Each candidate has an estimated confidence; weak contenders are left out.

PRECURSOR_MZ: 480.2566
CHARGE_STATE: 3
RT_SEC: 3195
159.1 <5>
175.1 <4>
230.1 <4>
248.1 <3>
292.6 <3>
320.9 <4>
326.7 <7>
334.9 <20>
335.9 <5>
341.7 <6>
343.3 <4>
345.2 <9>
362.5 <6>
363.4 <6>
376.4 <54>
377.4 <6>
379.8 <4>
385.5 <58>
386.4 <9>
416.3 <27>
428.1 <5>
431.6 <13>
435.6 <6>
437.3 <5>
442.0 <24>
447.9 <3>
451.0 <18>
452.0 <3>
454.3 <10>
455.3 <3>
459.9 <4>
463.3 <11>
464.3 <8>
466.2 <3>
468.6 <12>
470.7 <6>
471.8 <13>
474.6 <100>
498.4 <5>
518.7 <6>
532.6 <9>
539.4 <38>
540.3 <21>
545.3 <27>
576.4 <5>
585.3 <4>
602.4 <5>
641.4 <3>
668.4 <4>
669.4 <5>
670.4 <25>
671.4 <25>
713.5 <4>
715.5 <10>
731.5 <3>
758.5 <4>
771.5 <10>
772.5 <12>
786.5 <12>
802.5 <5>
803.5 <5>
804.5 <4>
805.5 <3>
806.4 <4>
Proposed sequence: [+229.1629]-DHWTMYK[+229.1629]
Posterior probability: 95%
Modified residues: a TMT 6/10/11-plex tag on the N-terminus and a TMT 6/10/11-plex tag on K7
Elemental formula: C61[13C]8H101N13[15N]2O16S
Theoretical neutral mass: 1437.7481 Da
Explained intensity: 49%
Bonds covered: 5 of 6
Protein: WASH complex subunit 4 (WASHC4, Q2M389)
Measured neutral mass: 1437.748 Da
Order not shown by the fragments: H2-W3
Annotated peaks:
474.6 → parent-H2O+++
385.5 → b_4++
376.4 → y_1
539.4 → y_2
670.4 → y_3
334.9 → b_3++
451.0 → b_5++
771.5 → y_4
454.3 → a_2
345.2 → b_1
532.6 → b_6++
377.4 → y_1 isotope
159.1 → immonium W
668.4 → b_3

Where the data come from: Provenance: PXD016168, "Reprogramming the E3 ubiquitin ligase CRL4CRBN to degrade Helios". Source organism: Homo sapiens. Recorded for this sample: run type: fraction series; strain: Jurkat; material: cells; health: T-cell acute lymphoblastic leukemia cell line; time: 4 hours; tmt channels: vehicle (DMSO) x3, ALV1 1 µM, ALV2 1 µM; fraction: 17. The enzyme used for digestion was trypsin. The mass spectrometer used was Orbitrap Fusion Lumos, with CID as the fragmentation method. Fragment tolerance: 0.5 m/z.